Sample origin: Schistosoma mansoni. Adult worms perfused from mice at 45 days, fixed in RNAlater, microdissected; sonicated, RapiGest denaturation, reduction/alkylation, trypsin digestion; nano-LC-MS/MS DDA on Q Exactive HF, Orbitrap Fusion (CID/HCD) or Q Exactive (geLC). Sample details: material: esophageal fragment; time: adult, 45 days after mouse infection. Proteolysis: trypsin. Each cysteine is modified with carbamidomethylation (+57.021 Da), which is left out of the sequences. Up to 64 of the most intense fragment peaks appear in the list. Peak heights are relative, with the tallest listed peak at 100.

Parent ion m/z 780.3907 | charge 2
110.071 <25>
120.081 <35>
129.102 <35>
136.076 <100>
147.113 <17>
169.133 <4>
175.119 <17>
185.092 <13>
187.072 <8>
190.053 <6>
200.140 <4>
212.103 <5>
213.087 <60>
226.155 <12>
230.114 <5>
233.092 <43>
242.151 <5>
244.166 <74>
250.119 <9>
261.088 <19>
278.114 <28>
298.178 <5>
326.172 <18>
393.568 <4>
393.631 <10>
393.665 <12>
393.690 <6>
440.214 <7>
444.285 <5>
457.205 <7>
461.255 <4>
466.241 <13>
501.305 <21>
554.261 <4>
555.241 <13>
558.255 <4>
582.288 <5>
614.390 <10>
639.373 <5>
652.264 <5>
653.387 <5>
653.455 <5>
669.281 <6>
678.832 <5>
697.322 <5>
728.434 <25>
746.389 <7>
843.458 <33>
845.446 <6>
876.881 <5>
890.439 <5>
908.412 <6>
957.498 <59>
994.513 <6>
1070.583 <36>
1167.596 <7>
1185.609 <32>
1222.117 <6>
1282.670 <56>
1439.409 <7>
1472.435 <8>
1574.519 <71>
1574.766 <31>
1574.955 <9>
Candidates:
* YNPDINDNLGSLPK, 0.99
Modified residues: none | Formula: C68H106N18O24 | Calculated mass: 1558.7627 Da | Intensity explained: 63% | Backbone bonds with an ion: 11 of 13 | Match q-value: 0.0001 | Residues whose order the peaks leave open: Y1-N2, S11-L12
Assigned peaks:
129.102,y1-H2O+
136.076,Y immonium
147.113,y1+
185.092,int. PD-CO
212.103,int. NP
213.087,int. PD
226.155,y2-H2O+
244.166,y2+
250.119,a2+
261.088,b2-NH3+
278.114,b2+
298.178,int. SLP
326.172,int. PDI
440.214,int. NPDI
444.285,y4+
457.205,int. INDN
501.305,y5+
555.241,int. PDIND
614.390,y6+
669.281,int. PDINDN
728.434,y7+
843.458,y8+
957.498,y9+
1070.583,y10+
1167.596,y11-H2O+
1185.609,y11+
1282.670,y12+